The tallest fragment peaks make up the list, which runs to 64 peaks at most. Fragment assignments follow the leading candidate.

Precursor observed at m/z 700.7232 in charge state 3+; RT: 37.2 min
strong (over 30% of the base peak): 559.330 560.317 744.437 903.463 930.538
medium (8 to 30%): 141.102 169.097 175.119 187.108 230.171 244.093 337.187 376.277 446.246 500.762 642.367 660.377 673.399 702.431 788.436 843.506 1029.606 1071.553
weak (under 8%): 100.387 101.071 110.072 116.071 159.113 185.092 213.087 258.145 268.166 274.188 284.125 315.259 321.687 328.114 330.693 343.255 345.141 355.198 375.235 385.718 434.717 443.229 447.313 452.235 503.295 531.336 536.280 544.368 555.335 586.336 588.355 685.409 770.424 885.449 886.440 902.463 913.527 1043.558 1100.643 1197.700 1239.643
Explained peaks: {"y1 +R": 175.119, "y2 +V": 274.188, "y3 +T": 375.235, "y4 +Q": 503.295, "y5 +G": 560.317, "y6 +L": 673.399, "y7 +A": 744.437, "y8 +V": 843.506, "y9 +S": 930.538, "y10 +V": 1029.606, "y11 +A": 1100.643, "y12 +P": 1197.700, "b2 +(tmt)-SE": 446.246, "b3 +L": 559.330, "b4 +T": 660.377, "b5 +Q": 788.436, "b6 +D": 903.463, "b8 +PA": 1071.553, "b4-H2O": 642.367, "b5-H2O": 770.424, "b6-H2O": 885.449, "b6-NH3": 886.440, "b10-H2O": 1239.643, "a3": 531.336, "a8": 1043.558, "int(PA-CO)": 141.102, "int(VS-CO)": 159.113, "int(PA)": 169.097, "int(DP-CO)": 185.092, "int(VS)": 187.108, "int(DP)": 213.087, "int(QD)": 244.093, "int(AVS)": 258.145, "int(PAV)": 268.166, "int(DPA)": 284.125, "int(TQD)": 345.141, "int(PAVS)": 355.198, "immonium Q": 101.071, "tag ion": 230.171}
Hits: {"(tmt)-SELTQDPAVSVALGQTVR": "confident, 99%"}
Modified residues: a TMT 6/10/11-plex tag on the N-terminus | Chemical formula: C87[13C]4H155N24[15N]O31 | Intensity explained: 79% | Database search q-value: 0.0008 | Protein match: Immunoglobulin lambda variable 3-19 (IGLV3-19, P01714) | Species: Homo sapiens | Neutral mass: 2099.148 Da | Residues whose order the peaks leave open: S1-E2

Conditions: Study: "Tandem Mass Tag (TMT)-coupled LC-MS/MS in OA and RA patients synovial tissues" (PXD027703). Sample: Homo sapiens. Sample conditions: run type: fraction series; material: synovial tissue; mixed groups: rheumatoid arthritis pools and osteoarthritis pools; extract: high pH reversed-phase peptide fraction. The sample was digested using trypsin. Setup: Q Exactive, HCD.